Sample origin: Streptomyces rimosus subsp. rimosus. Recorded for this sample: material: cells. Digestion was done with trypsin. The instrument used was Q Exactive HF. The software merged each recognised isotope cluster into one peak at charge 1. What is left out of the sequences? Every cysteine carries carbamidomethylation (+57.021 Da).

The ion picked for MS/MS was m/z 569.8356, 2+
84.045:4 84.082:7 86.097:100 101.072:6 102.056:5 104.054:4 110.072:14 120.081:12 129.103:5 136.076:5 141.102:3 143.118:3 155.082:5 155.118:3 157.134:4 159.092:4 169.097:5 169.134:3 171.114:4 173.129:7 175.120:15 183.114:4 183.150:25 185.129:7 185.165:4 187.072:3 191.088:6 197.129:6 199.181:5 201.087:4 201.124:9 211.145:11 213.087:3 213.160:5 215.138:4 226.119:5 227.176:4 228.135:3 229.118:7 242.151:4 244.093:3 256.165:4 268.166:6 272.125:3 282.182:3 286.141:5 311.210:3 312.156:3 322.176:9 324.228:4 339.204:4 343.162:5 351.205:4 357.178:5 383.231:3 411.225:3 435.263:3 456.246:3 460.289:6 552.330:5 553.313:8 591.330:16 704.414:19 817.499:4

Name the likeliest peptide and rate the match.
[-17.0265]-QLPIIMLTAR, probability 99%

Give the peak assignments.
y1 175.120
y4 460.289
y5 591.330
y6 704.414
y7 817.499
b3 322.176
b4 435.263
a1 84.045
a2 197.129
internal-LPI 324.228
immonium L/I 86.097
immonium Q 101.072
immonium M 104.054

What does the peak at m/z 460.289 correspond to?
The identity of the m/z 460.289 peak is y4: the last 4 residues (LTAR), charge 1+.

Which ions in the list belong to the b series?
b3 and b4.